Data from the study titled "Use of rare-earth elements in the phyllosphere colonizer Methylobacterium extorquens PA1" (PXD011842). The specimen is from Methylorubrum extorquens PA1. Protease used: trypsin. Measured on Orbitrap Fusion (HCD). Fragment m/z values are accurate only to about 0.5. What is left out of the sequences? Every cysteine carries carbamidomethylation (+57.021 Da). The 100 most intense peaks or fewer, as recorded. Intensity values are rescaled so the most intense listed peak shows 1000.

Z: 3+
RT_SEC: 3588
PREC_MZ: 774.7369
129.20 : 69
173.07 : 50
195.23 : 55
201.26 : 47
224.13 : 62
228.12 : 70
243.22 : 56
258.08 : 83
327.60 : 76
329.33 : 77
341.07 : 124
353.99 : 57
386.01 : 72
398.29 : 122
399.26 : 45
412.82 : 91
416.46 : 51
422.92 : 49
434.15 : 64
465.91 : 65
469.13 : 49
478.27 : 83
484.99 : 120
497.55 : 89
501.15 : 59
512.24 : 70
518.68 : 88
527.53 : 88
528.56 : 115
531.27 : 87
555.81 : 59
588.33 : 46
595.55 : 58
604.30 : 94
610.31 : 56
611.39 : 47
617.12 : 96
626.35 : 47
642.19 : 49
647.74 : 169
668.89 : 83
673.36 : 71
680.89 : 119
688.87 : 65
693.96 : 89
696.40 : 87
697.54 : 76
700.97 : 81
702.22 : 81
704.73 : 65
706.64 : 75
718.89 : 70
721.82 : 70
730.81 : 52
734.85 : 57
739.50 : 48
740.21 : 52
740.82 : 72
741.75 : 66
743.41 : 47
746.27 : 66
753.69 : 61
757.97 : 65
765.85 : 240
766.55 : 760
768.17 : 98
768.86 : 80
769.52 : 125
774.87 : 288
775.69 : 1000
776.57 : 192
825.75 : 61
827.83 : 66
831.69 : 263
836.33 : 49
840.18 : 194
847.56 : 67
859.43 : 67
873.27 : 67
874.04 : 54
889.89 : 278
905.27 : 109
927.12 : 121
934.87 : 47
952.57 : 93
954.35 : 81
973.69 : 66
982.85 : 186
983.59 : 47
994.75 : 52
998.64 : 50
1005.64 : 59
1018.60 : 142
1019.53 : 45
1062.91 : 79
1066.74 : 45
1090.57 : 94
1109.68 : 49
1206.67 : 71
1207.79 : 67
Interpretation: ERAKQMSVYLEPPVYDQLR
ID confidence: 95%
Matched intensity: 14%
Observed mass: 2321.189 Da
Ions assigned:
y4	531.27
y12^2	746.27
y16^2	983.59
b4^2	243.22
b7	831.69
b8^2	465.91
b10	1206.67
b10^2	604.30
b13^2	765.85
b16^2	954.35
y3-H2O	398.29
a2	258.08
prec-H2O^3	768.86
b10 M+1	1207.79